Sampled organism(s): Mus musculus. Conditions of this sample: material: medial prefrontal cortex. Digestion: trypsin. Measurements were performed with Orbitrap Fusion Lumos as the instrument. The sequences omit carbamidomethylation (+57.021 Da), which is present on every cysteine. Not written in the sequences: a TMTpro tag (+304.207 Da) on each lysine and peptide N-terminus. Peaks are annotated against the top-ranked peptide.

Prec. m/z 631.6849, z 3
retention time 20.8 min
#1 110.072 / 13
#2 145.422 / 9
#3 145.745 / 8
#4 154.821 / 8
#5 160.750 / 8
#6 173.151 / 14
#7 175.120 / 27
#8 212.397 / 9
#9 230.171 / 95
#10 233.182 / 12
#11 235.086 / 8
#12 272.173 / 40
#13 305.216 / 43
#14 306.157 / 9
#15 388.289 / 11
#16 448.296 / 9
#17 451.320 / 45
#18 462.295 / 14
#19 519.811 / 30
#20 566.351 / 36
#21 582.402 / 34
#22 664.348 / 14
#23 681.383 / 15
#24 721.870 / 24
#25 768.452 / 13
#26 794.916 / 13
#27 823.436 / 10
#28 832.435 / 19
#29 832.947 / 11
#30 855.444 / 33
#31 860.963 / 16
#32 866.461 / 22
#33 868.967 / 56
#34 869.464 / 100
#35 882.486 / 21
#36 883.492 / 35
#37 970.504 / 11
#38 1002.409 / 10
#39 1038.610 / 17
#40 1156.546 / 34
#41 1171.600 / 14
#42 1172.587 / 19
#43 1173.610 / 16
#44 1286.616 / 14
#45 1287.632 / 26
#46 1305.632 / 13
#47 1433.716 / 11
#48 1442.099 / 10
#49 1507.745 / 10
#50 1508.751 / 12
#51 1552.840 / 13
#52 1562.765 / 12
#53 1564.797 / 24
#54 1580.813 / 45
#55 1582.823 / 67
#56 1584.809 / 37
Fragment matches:
ion	m/z
y1 +K	451.320
y2 +D	566.351
y3 +D	681.383
y5 +SS	855.444
y8 +GED	1156.546
b3^2 +KGE	462.295
b4 +D	1038.610
b4^2	519.811
b7^2 +SSD	664.348
b8^2 +D	721.870
intact tag	305.216
Putative peptide: KGEDSSDDK
Reliability: confident, 99%
Theoretical neutral mass: 1892.0309 Da
Explained intensity: 24%
Bond coverage: 6 of 8
Source protein: Neurofilament medium polypeptide (Nefm, P08553)
Position in protein: 775-783